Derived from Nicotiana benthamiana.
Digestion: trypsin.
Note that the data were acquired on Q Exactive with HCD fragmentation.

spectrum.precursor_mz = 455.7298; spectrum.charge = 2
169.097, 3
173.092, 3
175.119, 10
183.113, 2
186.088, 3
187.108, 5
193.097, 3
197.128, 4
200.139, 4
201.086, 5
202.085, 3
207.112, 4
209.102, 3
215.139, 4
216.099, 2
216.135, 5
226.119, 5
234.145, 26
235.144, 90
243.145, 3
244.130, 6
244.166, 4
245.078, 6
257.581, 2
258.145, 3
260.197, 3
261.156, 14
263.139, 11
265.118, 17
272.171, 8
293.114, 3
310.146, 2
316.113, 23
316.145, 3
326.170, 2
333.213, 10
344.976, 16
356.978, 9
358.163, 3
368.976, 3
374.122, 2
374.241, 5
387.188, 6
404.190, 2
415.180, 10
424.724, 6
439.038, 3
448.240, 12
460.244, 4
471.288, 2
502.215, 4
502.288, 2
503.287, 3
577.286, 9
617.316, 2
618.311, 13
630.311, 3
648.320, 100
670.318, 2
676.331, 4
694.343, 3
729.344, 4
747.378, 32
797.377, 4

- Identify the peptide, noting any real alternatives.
    YVAEDVSK - firm

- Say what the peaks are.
  - 169.097: int. VS-H2O
- 173.092: int. AE-CO
- 187.108: int. VS
- 201.086: int. AE
- 216.135: y2-H2O
- 234.145: y2
- 235.144: a2
- 245.078: int. ED
- 263.139: b2
- 316.113: int. AED
- 333.213: y3
- 415.180: int. VAED
- 448.240: y4
- 577.286: y5
- 630.311: y6-H2O
- 648.320: y6

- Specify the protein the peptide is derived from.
  Methyltransferase (LOC104241283, A0A1U7Y5K5, Nicotiana sylvestris), residues 45 to 52 (other genes whose proteins hold it: 2).

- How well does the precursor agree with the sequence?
  By calculation the m/z is 455.7295, which means an error of +0.8 ppm.